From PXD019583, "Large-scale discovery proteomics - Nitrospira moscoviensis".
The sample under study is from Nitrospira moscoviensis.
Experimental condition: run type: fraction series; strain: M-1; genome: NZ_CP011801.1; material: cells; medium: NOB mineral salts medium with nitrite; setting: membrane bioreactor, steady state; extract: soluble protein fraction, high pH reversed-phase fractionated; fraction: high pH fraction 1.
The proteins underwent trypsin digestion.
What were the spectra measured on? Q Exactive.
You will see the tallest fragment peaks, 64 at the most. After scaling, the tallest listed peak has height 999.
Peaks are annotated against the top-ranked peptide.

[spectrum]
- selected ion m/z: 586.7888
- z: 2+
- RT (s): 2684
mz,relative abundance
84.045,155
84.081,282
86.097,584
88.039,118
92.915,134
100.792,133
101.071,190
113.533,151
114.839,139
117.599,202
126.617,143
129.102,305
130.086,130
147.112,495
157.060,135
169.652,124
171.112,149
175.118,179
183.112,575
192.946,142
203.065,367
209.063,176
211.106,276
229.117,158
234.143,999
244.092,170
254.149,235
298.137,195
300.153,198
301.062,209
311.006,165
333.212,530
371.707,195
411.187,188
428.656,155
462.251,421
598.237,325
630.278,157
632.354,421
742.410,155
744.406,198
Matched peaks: 147.11 is y1; 234.14 is y2; 333.21 is y3; 462.25 is y4; 632.35 is y6; 211.11 is b2; 298.14 is b3; 598.24 is b6; 129.10 is y1-H2O; 130.09 is y1-NH3; 742.41 is y7-H2O; 371.71 is y7-H2O^2+; 84.05 is a1; 183.11 is a2; 171.11 is int GI; 203.07 is int SD; 229.12 is int EV; 244.09 is int DQ; 300.15 is int GIE; 84.08 is immonium K-NH3; 86.10 is immonium L/I; 88.04 is immonium D; 101.07 is immonium Q
Possible sequences:
1. [Gln->pyro-Glu]-QVSDQGIEVSK (prob. 0.99)
Mods: cyclisation to pyroglutamate on the N-terminus; Elemental formula: C49H81N13O20; Backbone bonds with an ion: 8 of 10; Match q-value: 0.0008; Protein's organism: Nitrospira moscoviensis; Precursor neutral mass: 1171.563 Da; Order taken from the database: Q1-V2, D4-Q5